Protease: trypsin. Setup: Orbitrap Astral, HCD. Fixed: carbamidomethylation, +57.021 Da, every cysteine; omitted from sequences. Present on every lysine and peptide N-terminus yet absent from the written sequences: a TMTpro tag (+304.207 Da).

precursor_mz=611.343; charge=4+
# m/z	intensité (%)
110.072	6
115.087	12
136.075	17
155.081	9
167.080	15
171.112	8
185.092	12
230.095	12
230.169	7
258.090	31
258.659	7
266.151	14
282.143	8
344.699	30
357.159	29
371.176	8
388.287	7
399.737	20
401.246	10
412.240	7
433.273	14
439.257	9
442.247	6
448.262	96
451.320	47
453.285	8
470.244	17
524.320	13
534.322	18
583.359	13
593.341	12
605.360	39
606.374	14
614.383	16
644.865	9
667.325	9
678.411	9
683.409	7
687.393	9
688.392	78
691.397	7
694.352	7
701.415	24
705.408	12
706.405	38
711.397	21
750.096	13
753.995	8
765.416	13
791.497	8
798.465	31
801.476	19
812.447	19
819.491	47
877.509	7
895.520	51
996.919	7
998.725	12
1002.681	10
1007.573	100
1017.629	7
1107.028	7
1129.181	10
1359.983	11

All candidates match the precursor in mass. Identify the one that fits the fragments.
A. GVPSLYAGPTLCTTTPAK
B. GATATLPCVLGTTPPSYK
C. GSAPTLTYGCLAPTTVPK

Result: B, GATATLPCVLGTTPPSYK.

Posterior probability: 99%
Peak identities:
Imm-Y 136.075
int PS-18 167.080
int LG 171.112
int PS 185.092
int PC-28 230.095
int PC 258.090
int PPS 282.143
int PCV 357.159
int LPC 371.176
y4^2 399.737
b2 433.273
y5-18^2 439.257
y5^2 448.262
y1 451.320
int LPCV 470.244
b3 534.322
b4 605.360
y2 614.383
a5 678.411
y3-18 683.409
b5-18 688.392
y3 701.415
b5 706.405
a6 791.497
y4 798.465
b6-18 801.476
y12^2 812.447
b6 819.491
y5-18 877.509
y5 895.520